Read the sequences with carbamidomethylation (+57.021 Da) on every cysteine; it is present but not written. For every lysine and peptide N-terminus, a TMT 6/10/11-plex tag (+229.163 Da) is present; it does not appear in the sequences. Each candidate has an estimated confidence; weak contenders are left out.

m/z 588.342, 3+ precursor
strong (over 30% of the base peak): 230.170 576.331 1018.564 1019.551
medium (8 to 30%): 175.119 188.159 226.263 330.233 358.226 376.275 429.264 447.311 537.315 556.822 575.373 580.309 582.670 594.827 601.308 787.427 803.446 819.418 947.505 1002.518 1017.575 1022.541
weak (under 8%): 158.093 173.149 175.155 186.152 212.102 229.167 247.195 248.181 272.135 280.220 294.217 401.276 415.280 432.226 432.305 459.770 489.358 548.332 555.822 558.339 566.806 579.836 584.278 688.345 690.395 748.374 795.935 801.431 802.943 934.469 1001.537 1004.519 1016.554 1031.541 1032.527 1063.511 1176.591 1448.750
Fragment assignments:
ion	m/z
y(1) +K	376.275
y(2) +A	447.311
y(3) +Q	575.373
y(4) +D	690.395
y(6) +ED	934.469
y(7) +E	1063.511
y(8) +L	1176.591
b(1)^2 +K	294.217
b(3)^2 +LE	415.280
b(5)^2 +ED	537.315
b(6)^2 +D	594.827
y(3)-NH3	558.339
p-NH3^3	582.670
tag ion	230.170
Best candidate: KLEEDDQAK - secure, 99%
Modifications: only the fixed ones
Elemental formula: C68[13C]12H134N15[15N]3O25
Monoisotopic mass: 1762.0081 Da
Explained intensity: 29%
Backbone bonds with an ion: 7 of 8
Protein match: YEATS domain-containing protein 4 (YEATS4, O95619)
Protein's organism: Homo sapiens
Order not fixed by the main ion series: E4-D5

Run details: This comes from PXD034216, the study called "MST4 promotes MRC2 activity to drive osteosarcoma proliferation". The biological source of the sample is Homo sapiens. Recorded for this sample: strain: SaOS-2; material: osteosarcoma cells; tmt mix: MST4 overexpression and empty vector control, three replicates each. The digest was prepared with trypsin. Acquisition details: instrument Orbitrap Fusion, fragmentation HCD.